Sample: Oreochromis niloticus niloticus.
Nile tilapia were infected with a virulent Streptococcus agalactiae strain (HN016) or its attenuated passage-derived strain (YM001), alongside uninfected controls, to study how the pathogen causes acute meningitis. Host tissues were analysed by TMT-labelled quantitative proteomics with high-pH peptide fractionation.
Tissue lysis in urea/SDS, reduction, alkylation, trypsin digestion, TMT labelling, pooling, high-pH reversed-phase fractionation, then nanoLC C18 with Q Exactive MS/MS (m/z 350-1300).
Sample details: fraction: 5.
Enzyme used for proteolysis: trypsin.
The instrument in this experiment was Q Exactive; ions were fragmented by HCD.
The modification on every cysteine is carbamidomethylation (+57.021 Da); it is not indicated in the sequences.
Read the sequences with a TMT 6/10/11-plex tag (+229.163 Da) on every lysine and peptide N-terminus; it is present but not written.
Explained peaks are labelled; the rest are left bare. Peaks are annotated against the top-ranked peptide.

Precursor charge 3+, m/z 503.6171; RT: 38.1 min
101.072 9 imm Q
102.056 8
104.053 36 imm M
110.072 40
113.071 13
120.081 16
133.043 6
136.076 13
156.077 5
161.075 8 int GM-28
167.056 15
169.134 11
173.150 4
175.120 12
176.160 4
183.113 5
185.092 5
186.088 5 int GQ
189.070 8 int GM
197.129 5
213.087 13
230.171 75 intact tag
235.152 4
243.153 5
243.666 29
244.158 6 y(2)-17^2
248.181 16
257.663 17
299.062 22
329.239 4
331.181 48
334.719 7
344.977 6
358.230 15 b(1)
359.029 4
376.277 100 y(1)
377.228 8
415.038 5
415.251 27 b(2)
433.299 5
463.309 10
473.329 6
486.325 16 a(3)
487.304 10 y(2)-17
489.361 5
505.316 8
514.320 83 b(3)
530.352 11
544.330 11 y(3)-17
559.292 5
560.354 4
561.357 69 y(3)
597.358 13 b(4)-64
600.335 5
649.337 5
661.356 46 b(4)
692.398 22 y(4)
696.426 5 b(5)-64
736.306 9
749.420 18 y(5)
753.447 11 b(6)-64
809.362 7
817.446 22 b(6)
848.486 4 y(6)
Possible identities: {"QGVM[Oxidation]VGMGQK": "confident"}
Modifications: oxidation on M4; Share of listed intensity explained: 59%; Backbone bonds with an ion: 8 of 9; Cleavage: one end was not made by the enzyme